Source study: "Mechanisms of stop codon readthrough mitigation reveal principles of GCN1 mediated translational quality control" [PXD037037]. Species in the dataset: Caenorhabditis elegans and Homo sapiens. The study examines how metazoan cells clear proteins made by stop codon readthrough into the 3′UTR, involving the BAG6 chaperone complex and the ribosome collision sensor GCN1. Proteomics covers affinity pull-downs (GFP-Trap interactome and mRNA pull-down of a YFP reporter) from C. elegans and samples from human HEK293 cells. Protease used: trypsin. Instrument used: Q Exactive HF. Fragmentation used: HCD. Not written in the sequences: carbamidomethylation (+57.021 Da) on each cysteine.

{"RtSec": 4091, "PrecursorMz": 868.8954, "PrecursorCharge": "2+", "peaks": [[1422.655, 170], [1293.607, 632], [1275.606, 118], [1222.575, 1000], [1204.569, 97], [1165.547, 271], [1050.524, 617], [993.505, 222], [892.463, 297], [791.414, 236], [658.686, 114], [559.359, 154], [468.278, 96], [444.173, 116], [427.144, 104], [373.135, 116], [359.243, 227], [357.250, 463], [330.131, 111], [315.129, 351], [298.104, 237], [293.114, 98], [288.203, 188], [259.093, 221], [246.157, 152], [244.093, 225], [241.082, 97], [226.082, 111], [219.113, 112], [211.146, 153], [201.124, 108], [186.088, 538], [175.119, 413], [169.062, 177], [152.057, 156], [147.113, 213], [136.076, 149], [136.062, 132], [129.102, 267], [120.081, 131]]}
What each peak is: none
Best candidate: no confident match